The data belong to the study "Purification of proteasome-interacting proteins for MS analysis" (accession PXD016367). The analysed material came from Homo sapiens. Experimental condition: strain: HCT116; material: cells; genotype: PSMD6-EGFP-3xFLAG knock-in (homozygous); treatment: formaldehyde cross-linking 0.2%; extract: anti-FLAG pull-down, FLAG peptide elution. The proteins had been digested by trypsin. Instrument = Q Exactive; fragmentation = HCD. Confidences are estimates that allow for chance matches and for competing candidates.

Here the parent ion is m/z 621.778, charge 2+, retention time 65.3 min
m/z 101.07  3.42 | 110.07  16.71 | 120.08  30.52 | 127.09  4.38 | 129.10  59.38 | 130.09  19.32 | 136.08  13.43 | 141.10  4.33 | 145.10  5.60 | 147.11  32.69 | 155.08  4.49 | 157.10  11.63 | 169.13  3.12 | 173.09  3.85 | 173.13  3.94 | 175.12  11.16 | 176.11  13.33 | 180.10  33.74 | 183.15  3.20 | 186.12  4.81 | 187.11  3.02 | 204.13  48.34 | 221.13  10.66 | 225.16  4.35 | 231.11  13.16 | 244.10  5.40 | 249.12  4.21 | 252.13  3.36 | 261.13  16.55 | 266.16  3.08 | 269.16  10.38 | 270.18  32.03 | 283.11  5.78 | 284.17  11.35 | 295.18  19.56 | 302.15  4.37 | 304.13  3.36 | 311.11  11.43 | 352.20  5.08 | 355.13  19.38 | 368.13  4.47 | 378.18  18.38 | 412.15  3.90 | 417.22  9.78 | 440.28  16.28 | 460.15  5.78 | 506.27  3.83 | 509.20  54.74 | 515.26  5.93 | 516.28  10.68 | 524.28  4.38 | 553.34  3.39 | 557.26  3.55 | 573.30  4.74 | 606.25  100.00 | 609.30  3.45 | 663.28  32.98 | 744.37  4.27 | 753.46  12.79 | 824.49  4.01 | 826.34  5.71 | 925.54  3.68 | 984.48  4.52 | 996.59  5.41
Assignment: GVLM(+15.99)YGPPGC(+47.98)GK 90%
Elemental formula: C52H83N13O18S2; Calculated monoisotopic mass: 1241.5420 Da; Intensity explained: 62%; Backbone bonds with an ion: 10 of 11; Protein match: 26S proteasome regulatory subunit 6B (PSMC4, P43686); Protein's organism: Homo sapiens; Neutral mass: 1241.541 Da
Matched peaks: {"127.09": "int(GP-CO)", "129.10": "a2", "130.09": "y1-NH3", "136.08": "Y immonium", "147.11": "y1", "155.08": "int(GP)", "157.10": "b2", "186.12": "y2-H2O", "187.11": "y2-NH3", "204.13": "y2", "252.13": "int(GPP)", "261.13": "int(LM(+15.99))", "270.18": "b3", "283.11": "int(M(+15.99)Y-CO)", "311.11": "int(M(+15.99)Y)", "355.13": "y3", "368.13": "int(M(+15.99)YG)", "412.15": "y4", "417.22": "b4", "460.15": "int(PPGC(+47.98)G)", "509.20": "y5", "516.28": "b5-CH4SO", "573.30": "b6-CH4SO", "606.25": "y6", "663.28": "y7", "826.34": "y8"}